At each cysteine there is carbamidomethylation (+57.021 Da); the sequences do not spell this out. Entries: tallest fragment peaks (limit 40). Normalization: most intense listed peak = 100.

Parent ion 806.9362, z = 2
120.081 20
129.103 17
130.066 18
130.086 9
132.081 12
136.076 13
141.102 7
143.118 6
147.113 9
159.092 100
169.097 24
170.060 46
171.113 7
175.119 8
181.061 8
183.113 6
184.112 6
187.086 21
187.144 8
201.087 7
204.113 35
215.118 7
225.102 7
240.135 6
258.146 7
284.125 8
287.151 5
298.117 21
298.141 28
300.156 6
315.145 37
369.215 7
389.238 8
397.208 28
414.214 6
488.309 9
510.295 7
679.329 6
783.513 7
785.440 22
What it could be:
#1 WQVAETLPAEVLEK, 90%
Mods: none
Monoisotopic mass: 1611.8508 Da
Intensity explained: 52%
Bond coverage: 6 of 13
Observed mass: 1611.858 Da
Cleavage: one end was not made by the enzyme
Residues whose order the peaks leave open: W1-Q2, A4-L7, P8-E10, L12-E13
Peak annotations: y1-18 at 129.10, y1-17 at 130.09, y1 at 147.11, imm. W at 159.09, y2-18 at 258.15, a2 at 287.15, b2-17 at 298.12, int. PAE at 298.14, int. VAE at 300.16, b2 at 315.15, y3 at 389.24, int. PAEV at 397.21, b3 at 414.21, y4 at 488.31, int. PAEVL at 510.30, y7 at 785.44

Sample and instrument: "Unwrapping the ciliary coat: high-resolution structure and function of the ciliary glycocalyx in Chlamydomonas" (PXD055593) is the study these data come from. The sample was taken from Chlamydomonas reinhardtii. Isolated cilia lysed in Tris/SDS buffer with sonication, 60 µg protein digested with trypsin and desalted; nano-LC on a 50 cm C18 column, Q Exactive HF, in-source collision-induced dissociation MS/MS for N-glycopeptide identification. Experimental condition: strain: M32; genotype: wild type; material: isolated cilia. enzyme=trypsin. Instrument = Q Exactive HF; fragmentation = HCD.